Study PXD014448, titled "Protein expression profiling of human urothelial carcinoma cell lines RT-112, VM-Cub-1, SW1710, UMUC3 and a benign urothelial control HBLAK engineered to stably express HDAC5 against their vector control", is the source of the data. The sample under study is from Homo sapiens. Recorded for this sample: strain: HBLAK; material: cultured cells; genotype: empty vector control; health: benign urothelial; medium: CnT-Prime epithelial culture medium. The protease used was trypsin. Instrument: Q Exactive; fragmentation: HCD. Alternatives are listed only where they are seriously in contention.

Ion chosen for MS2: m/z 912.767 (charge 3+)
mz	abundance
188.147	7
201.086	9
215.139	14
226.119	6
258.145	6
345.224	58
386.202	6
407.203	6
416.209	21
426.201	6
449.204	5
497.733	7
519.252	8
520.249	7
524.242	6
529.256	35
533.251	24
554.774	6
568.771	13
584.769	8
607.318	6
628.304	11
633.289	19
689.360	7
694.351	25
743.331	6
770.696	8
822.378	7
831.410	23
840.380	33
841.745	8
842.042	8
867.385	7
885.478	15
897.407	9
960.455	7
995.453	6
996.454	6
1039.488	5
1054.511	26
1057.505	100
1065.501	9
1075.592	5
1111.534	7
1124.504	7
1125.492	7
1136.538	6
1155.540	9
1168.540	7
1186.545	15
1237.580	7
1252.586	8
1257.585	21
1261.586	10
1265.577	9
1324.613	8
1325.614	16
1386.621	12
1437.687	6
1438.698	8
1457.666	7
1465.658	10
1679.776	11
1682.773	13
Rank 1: TLPN(+0.98)GRDALDGPAAEAEPEHSFDGLR
Chance of being right: 0.95
Other contenders: none
Modified residues: deamidation on N4
Molecular formula: C116H178N34O43
Cleavages seen: 14 of 25
Order not fixed by the main ion series: T1-L2, P3-N4, G5-D10, P12-A13, F22-D23, G24-R26
What each peak is: 201.086 = int(AE) | 215.139 = b2 | 226.119 = int(GPA) | 345.224 = y3 | 407.203 = y7-H2O++ | 416.209 = y7++ | 519.252 = b10-NH3++ | 520.249 = y9-H2O++ | 529.256 = y9++ | 584.769 = y10-H2O++ | 607.318 = y5 | 694.351 = y6 | 831.410 = y7 | 960.455 = y8 | 1039.488 = y9-H2O | 1054.511 = b10 | 1057.505 = y9 | 1111.534 = b11 | 1155.540 = y22++ | 1168.540 = y10-H2O | 1186.545 = y10 | 1252.586 = y24-H2O++ | 1257.585 = y11 | 1261.586 = y24++ | 1386.621 = y12 | 1457.666 = y13 | 1679.776 = b17 | 1682.773 = y16